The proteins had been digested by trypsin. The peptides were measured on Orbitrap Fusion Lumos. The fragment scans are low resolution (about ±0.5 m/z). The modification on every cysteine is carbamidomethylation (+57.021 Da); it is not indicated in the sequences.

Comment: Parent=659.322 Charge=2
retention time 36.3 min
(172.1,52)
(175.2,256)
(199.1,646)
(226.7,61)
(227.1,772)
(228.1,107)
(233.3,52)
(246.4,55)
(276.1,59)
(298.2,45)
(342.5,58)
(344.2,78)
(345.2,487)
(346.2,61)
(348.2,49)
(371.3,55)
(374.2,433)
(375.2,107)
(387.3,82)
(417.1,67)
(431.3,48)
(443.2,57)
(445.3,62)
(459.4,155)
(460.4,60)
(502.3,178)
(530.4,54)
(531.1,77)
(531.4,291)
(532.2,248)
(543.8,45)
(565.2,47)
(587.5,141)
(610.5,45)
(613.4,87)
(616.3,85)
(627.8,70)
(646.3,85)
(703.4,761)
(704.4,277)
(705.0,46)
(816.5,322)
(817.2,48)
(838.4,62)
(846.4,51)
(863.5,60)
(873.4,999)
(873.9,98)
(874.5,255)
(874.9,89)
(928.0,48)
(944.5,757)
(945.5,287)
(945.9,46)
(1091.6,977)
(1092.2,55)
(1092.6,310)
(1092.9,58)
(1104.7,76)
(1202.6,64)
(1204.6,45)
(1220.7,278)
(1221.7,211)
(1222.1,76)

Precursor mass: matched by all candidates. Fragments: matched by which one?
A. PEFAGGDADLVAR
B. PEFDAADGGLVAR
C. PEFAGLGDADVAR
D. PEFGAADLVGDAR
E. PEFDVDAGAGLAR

C, peptide PEFAGLGDADVAR.

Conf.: 99%
Identified fragments:
175.2  y1
345.2  y3
531.4  y5
646.3  y6
703.4  y7
816.5  y8
873.4  y9
944.5  y10
1091.6  y11
1220.7  y12
227.1  b2
374.2  b3
445.3  b4
502.3  b5
443.2  y4-17
1202.6  y12-18
199.1  a2
375.2  b3 iso1
704.4  y7 iso1
945.5  y10 iso1
1221.7  y12 iso1